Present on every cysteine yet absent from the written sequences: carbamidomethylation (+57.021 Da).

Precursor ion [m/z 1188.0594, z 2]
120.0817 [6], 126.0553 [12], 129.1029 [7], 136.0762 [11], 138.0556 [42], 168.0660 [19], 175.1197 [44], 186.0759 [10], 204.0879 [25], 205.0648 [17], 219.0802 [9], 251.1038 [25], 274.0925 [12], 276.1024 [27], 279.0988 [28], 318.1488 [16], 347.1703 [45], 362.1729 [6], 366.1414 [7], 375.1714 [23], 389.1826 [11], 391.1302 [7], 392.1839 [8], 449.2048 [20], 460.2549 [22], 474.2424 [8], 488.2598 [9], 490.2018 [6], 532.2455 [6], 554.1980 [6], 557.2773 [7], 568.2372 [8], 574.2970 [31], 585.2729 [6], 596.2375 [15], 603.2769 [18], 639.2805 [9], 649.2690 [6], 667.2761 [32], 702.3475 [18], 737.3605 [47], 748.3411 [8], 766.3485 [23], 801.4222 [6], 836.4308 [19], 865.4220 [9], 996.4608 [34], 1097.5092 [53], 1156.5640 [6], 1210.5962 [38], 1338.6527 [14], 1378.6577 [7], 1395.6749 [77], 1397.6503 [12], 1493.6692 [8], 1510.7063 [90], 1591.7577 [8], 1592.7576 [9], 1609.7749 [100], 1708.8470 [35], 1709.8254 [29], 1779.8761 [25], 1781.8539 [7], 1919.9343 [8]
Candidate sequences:
1. DYIGM(+15.99)AVVDGQLTCVYNLGDR | confident
PTMs: oxidation on M5 | Formula: C101H159N27O35S2 | Monoisotopic mass: 2374.0933 Da | Precursor error: +4.6 ppm | Intensity explained: 80% | Species: Homo sapiens | Order not shown by the fragments: D1-Y2, G19-D20
Explained peaks:
120.0817 [6] ?, 126.0553 [12] ?, 129.1029 [7] ?, 136.0762 [11] immonium Y, 138.0556 [42] ?, 168.0660 [19] ?, 175.1197 [44] y1, 186.0759 [10] ?, 204.0879 [25] ?, 205.0648 [17] internal GM(+15.99), 219.0802 [9] internal M(+15.99)A, 251.1038 [25] a2, 274.0925 [12] ?, 276.1024 [27] internal GM(+15.99)A, 279.0988 [28] b2, 318.1488 [16] internal IGM(+15.99), 347.1703 [45] y3, 362.1729 [6] ?, 366.1414 [7] ?, 375.1714 [23] internal LTC, 389.1826 [11] ?, 391.1302 [7] ?, 392.1839 [8] b3, 449.2048 [20] b4, 460.2549 [22] y4, 474.2424 [8] internal LTCV, 488.2598 [9] ?, 490.2018 [6] ?, 532.2455 [6] b5-CH4SO, 554.1980 [6] ?, 557.2773 [7] ?, 568.2372 [8] ?, 574.2970 [31] y5, 585.2729 [6] ?, 596.2375 [15] b5, 603.2769 [18] b6-CH4SO, 639.2805 [9] a6, 649.2690 [6] b6-H2O, 667.2761 [32] b6, 702.3475 [18] b7-CH4SO, 737.3605 [47] y6, 748.3411 [8] b7-H2O, 766.3485 [23] b7, 801.4222 [6] b8-CH4SO, 836.4308 [19] y7, 865.4220 [9] b8, 996.4608 [34] y8, 1097.5092 [53] y9, 1156.5640 [6] ?, 1210.5962 [38] y10, 1338.6527 [14] y11, 1378.6577 [7] y12-NH3, 1395.6749 [77] y12, 1397.6503 [12] ?, 1493.6692 [8] y13-NH3, 1510.7063 [90] y13, 1591.7577 [8] y14-H2O, 1592.7576 [9] y14-NH3, 1609.7749 [100] y14, 1708.8470 [35] y15, 1709.8254 [29] ?, 1779.8761 [25] y16, 1781.8539 [7] ?, 1919.9343 [8] y18-CH4SO

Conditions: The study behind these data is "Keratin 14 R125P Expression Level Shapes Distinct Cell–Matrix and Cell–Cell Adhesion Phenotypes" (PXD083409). Organism of origin: Homo sapiens. Peptides were generated by digestion with trypsin. Source instrument: Q Exactive HF.